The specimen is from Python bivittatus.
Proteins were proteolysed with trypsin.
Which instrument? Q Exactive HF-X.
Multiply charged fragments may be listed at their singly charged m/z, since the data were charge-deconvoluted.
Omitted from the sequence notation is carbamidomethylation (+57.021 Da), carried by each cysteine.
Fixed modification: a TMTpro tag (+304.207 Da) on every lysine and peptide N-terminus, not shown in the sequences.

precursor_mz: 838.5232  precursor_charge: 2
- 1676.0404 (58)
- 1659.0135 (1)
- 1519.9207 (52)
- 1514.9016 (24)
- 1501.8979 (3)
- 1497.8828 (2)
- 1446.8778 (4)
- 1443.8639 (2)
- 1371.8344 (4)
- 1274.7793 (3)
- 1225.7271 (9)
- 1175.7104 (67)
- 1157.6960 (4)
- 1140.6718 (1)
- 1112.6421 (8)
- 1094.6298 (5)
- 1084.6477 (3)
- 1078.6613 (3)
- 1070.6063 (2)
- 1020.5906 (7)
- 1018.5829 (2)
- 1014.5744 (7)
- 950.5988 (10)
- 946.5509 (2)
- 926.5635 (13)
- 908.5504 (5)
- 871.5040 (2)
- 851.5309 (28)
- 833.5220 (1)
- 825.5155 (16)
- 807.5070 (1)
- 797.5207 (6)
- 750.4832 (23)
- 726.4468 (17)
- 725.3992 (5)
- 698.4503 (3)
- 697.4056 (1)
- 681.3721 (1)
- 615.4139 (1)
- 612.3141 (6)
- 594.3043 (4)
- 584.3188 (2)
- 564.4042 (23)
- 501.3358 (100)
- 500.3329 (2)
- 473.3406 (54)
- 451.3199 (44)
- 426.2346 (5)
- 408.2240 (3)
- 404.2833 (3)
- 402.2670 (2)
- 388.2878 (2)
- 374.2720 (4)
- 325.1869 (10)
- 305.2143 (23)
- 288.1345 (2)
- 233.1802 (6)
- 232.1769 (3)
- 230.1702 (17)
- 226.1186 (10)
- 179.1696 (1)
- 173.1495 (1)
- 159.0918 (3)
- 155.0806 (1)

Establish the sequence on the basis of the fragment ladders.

Given a precursor m/z of 838.5232 and a charge of 2+, the neutral mass equals 1675.032 Da.

y series, read from the C-terminus, starting from water plus a proton (19.018):
y1 451.3199: +432.3021 = K(+304.21)
y2 564.4042: +113.0843 = L/I
y3 750.4832: +186.0790 = W
y4 851.5309: +101.0477 = T
y5 950.5988: +99.0679 = V
y6 1078.6613: +128.0625 = Q
y7 1175.7104: +97.0491 = P
y8 1274.7793: +99.0689 = V
Between the last y ion and the whole peptide (MH+): 401.26 = P with the terminal +304.21

b ladder as read from the N-terminus, with a proton (1.007) as the base:
b1 402.2670: +401.2597 = P with the terminal +304.21
b2 501.3358: +99.0688 = V
b4 726.4468: +225.1110 = possibly P + Q
b5 825.5155: +99.0687 = V
b6 926.5635: +101.0480 = T
b7 1112.6421: +186.0786 = W
b8 1225.7271: +113.0850 = L/I
From the last b ion to the whole peptide (MH+, less water): 432.30 = K(+304.21)

Spectrum assigned to PVPQVTWIK (calc. 1675.032 Da). These steps cannot tell L from I.

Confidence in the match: high, 99%
Peaks accounted for: Imm-W 159.0918, int(PQ) 226.1186, int(TW) 288.1345, cleaved tag 305.2143, int(VPQ) 325.1869, a1 374.2720, b1 402.2670, int(PQVT) 426.2346, y1 451.3199, a2 473.3406, b2 501.3358, y2 564.4042, int(PQVTW) 612.3141, a4 698.4503, int(PQVTWI) 725.3992, b4 726.4468, y3 750.4832, a5 797.5207, b5-18 807.5070, b5 825.5155, y4-18 833.5220, y4 851.5309, b6-18 908.5504, b6 926.5635, y5 950.5988, y6 1078.6613, a7 1084.6477, b7-18 1094.6298, b7 1112.6421, y7-18 1157.6960, y7 1175.7104, b8 1225.7271, y8 1274.7793, precursor 1676.0404